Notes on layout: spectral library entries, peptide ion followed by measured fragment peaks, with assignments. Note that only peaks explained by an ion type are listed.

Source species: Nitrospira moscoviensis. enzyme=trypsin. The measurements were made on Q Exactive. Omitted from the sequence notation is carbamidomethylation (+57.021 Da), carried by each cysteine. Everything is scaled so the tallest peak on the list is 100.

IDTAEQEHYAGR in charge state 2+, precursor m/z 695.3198
> 110.072:17 [H immonium]
> 173.092:40 [int. TA]
> 175.119:38 [y_1]
> 201.086:26 [int. AE]
> 201.122:27 [a_2]
> 229.116:82 [b_2]
> 232.140:37 [y_2]
> 303.176:56 [y_3]
> 312.153:37 [b_3-H2O]
> 330.166:36 [b_3]
> 466.238:62 [y_4]
> 486.217:26 [y_8-H2O++]
> 486.716:28 [y_8-NH3++]
> 530.740:26 [y_9++]
> 581.266:32 [y_10++]
> 603.296:100 [y_5]
> 732.332:58 [y_6]
> 787.350:20 [b_7]
> 843.362:30 [y_7-NH3]
> 860.385:79 [y_7]
> 972.401:23 [y_8-NH3]
> 989.446:78 [y_8]
> 1276.554:36 [y_11]
Estimated confidence: near certain

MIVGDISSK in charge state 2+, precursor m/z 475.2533
> 72.081:19 [V immonium]
> 84.081:21 [K-NH3 immonium]
> 86.097:85 [L/I immonium]
> 104.053:35 [M immonium]
> 129.102:19 [y_1-H2O]
> 130.086:10 [y_1-NH3]
> 147.112:17 [y_1]
> 201.123:9 [int. IS]
> 216.134:4 [y_2-H2O]
> 217.136:100 [a_2]
> 234.144:8 [y_2]
> 245.130:18 [b_2]
> 272.122:17 [int. VGD]
> 321.175:22 [y_3]
> 434.258:9 [y_4]
> 466.250:5 [precursor-H2O++]
> 606.303:15 [y_6]
> 705.369:25 [y_7]
Estimated confidence: near certain